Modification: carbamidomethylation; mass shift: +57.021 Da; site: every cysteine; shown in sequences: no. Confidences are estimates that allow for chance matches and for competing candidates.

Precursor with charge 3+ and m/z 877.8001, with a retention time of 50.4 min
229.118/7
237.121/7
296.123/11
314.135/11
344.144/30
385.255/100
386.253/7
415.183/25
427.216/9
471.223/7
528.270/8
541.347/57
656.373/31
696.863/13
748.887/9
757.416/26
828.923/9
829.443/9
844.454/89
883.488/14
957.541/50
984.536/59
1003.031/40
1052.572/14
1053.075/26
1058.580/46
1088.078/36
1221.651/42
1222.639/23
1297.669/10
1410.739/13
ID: KVGDELQLTPDTIYTLSTDGVPIR
Assignment confidence: probable, 90%
Next best: n/a
Calculated mass: 2630.3803 Da
Error: -0.7 ppm
Bonds covered: 11 of 23
Source protein: Nuclear pore complex protein Nup155 (NEZAVI_LOCUS9334, A0A9P0HD03)
Location: 192-215
Protein's organism: Nezara viridula
Neutral mass: 2630.378 Da
Fragment matches:
ion	m/z
y_3	385.255
y_5	541.347
y_6	656.373
y_7	757.416
y_8	844.454
y_9	957.541
y_10	1058.580
y_11	1221.651
b_8	883.488
b_9	984.536
b_12	1297.669
b_13	1410.739
b_13-H2O++	696.863
b_15-H2O++	828.923
int TPD-H2O	296.123
int TPD	314.135
int GDEL	415.183
int LTPD	427.216

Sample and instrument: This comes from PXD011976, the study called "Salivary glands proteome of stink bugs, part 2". The biological source of the sample is Nezara viridula. Sample conditions: material: salivary glands; sex and stage: mature female; extract: soluble protein extract, trypsin digest. Protease used: trypsin. Instrument for these spectra: Q Exactive Plus.